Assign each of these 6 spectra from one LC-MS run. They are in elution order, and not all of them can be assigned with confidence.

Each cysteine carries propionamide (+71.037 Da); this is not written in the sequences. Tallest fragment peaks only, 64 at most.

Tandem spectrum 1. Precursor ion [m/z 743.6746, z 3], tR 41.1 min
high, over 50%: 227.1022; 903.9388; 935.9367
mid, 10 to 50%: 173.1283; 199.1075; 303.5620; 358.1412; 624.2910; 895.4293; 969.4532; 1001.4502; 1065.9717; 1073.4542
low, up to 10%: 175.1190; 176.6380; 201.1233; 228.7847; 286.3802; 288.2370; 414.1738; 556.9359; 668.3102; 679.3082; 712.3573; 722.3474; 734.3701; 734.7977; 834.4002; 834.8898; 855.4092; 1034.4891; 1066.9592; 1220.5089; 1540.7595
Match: PEMPENM[+15.9949]EQEEVNIPNRR at M+1, probability 0.55; alternatively anything else, probability 0.45
Ions assigned:
y1+ 175.1190
a2+ 199.1075
b2+ 227.1022
b3+ 358.1412
y15+++ 624.2910
y15-CH4SO++ 903.9388
y15++ 935.9367
y16-CH4SO++ 969.4532
y16++ 1001.4502
y17++ 1065.9717

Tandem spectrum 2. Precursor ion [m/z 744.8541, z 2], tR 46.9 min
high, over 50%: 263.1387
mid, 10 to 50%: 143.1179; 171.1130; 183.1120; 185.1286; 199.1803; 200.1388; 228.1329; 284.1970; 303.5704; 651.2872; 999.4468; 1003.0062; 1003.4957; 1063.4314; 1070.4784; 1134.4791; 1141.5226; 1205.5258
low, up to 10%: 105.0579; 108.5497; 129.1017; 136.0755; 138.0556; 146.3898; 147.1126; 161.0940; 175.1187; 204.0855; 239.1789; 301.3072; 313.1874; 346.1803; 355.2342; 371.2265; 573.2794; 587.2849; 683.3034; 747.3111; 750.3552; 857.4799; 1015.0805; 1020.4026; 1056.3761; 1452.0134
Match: GILAAD[-18.0106]ESVGTM[+15.9949]GNR, probability 0.45; alternatively GILAADE[-18.0106]SVGTM[+15.9949]GNR, probability 0.20; alternatively GILAADES[-18.0106]VGTM[+15.9949]GNR, probability 0.20
Ions assigned for the first candidate:
a2+ 143.1179
b2+ 171.1130
y1+ 175.1187
b3+ 284.1970
y3+ 346.1803
b4+ 355.2342
y6-CH4SO+ 587.2849
y6+ 651.2872
y7+ 750.3552
y10-CH4SO+ 999.4468
y11-CH4SO+ 1070.4784
y11+ 1134.4791
y12-CH4SO+ 1141.5226
y12+ 1205.5258

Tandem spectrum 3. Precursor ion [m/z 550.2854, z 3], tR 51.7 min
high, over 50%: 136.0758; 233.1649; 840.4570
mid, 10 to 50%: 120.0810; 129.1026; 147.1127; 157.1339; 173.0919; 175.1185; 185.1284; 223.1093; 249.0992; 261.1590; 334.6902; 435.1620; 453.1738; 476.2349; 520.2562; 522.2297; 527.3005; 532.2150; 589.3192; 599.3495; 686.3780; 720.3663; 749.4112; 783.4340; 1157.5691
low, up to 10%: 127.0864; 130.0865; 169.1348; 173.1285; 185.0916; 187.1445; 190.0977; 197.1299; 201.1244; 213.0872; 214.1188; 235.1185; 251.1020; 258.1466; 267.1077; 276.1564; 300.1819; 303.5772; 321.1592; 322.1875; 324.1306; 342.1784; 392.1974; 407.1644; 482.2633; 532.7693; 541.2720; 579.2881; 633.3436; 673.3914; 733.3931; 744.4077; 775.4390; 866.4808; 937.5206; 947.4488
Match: YSLKPN[+0.9840]DQILAEEK, probability 0.70; alternatively YSLKPNDQ[+0.9840]ILAEEK, probability 0.25
Ions assigned for the first candidate:
y1-H2O+ 129.1026
y1-NH3+ 130.0865
immonium Y 136.0758
y1+ 147.1127
a2+ 223.1093
b2+ 251.1020
y2-H2O+ 258.1466
y2+ 276.1564
y4+ 476.2349
y10++ 579.2881
y5+ 589.3192
b8+ 947.4488
y10+ 1157.5691

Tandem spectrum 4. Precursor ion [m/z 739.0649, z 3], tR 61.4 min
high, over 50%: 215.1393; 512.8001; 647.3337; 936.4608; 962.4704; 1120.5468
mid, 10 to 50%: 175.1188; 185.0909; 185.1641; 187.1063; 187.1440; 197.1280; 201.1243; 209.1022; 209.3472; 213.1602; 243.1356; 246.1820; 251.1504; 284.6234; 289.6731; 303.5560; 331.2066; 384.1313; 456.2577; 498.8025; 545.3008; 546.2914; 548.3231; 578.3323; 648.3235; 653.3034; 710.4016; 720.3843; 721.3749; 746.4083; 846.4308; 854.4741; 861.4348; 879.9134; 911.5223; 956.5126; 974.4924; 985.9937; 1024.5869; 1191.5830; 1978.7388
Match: KAGIAHLYGIAGTTN[+0.9840]VTGDQVK, probability 0.98
Ions assigned:
int(VT) 201.1243
int(AH) 209.1022
y2+ 246.1820
int(HL) 251.1504
b6++ 289.6731
b9++ 456.2577
b10++ 512.8001
y5+ 546.2914
b11++ 548.3231
b6+ 578.3323
y6+ 647.3337
y7+ 746.4083
b8+ 854.4741
y8+ 861.4348
b9+ 911.5223
y9+ 962.4704
b10+ 1024.5869
y11+ 1120.5468
y12+ 1191.5830

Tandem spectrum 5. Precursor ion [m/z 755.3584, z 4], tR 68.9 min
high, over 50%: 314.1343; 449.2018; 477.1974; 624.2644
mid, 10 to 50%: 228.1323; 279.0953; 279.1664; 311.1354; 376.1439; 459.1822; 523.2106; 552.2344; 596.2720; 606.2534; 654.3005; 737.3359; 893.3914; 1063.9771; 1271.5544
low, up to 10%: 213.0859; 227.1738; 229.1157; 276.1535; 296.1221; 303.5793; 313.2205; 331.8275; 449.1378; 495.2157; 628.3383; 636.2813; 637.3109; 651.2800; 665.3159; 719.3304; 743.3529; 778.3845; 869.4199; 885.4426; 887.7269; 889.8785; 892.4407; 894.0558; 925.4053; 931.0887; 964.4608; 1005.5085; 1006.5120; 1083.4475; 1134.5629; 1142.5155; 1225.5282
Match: AGVLADDHLIEVN[+0.9840]GENVEDASHEEVVEK, probability 0.70; alternatively AGVLADDHLIEVNGEN[+0.9840]VEDASHEEVVEK, probability 0.15
Ions assigned for the first candidate:
b3+ 228.1323
y2+ 276.1535
y11++ 636.2813
y7+ 869.4199
b9+ 892.4407
y25+++ 931.0887
y19++ 1063.9771
b11+ 1134.5629
y10+ 1142.5155
y11+ 1271.5544

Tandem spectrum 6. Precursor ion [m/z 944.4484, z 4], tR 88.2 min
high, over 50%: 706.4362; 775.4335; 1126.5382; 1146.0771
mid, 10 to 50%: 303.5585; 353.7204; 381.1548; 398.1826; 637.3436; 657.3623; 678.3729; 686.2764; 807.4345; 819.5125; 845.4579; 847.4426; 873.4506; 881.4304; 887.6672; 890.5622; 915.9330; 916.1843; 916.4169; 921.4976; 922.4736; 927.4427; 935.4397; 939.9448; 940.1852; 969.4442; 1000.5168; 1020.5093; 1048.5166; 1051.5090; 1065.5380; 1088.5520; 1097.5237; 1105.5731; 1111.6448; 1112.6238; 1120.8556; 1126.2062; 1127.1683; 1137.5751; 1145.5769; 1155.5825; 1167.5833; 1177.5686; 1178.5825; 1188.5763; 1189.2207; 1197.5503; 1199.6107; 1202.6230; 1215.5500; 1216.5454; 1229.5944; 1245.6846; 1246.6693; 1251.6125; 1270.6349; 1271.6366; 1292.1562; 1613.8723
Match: NPWSMDENLM[+15.9949]HISYEAGILEN[+0.9840]PKNQAPPGLYTK, probability 0.40; alternatively NPWSM[+15.9949]DENLMHISYEAGILEN[+0.9840]PKNQAPPGLYTK, probability 0.35; alternatively anything else, probability 0.25
Ions assigned for the first candidate:
b3-NH3+ 381.1548
b3+ 398.1826
y12++ 657.3623
y6+ 678.3729
b11++ 686.2764
y7+ 775.4335
y32++++ 915.9330
y32++++ M+1 916.1843
precursor-H2O++++ 939.9448
precursor-NH3++++ 940.1852
y29+++ 1097.5237
y30+++ 1126.5382
y21-NH3++ 1137.5751
y21++ 1146.0771
y31+++ 1188.5763
y22++ 1202.6230

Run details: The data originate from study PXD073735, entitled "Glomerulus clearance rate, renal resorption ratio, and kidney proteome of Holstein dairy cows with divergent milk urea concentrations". Taxonomy: Bos taurus. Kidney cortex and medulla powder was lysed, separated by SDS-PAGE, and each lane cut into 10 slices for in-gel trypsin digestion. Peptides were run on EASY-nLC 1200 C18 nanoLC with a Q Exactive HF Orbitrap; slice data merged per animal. Experimental condition: strain: German Holstein; material: kidney cortex and medulla; medium: total mixed ration, 15% crude protein. The protease here was trypsin. Recorded on Q Exactive HF.